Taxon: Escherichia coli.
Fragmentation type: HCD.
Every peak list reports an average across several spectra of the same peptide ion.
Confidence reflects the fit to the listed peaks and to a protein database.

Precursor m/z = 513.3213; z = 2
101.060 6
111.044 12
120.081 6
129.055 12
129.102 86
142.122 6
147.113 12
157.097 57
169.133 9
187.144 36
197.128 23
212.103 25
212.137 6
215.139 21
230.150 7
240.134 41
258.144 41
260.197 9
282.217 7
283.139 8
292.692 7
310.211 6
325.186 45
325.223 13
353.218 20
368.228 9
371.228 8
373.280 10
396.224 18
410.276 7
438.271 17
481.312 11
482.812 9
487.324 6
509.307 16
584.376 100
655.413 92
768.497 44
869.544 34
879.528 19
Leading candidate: (carb)-LTIAPNLLK
Confidence: 99%
PTMs: carbamylation on the N-terminus
Chemical formula: C47H84N12O13
Share of listed intensity explained: 85%
Source protein: Transaldolase A (talA, P0A867)
Residues: 241-249
Order not fixed by the main ion series: none
Fragment matches:
101.060 6 n/a
111.044 12 n/a
120.081 6 n/a
129.055 12 n/a
129.102 86 a1
142.122 6 n/a
147.113 12 y1
157.097 57 b1
169.133 9 n/a
187.144 36 TI-CO internal
197.128 23 TI-H2O internal
212.103 25 PN internal
212.137 6 n/a
215.139 21 TI internal
230.150 7 a2
240.134 41 b2-H2O
258.144 41 b2
260.197 9 y2
282.217 7 n/a
283.139 8 APN internal
292.692 7 y5++
310.211 6 n/a
325.186 45 PNL internal
325.223 13 n/a
353.218 20 b3-H2O
368.228 9 n/a
371.228 8 b3
373.280 10 y3
396.224 18 IAPN internal
410.276 7 n/a
438.271 17 PNLL internal
481.312 11 n/a
482.812 9 n/a
487.324 6 y4
509.307 16 n/a
584.376 100 y5
655.413 92 y6
768.497 44 y7
869.544 34 y8
879.528 19 b8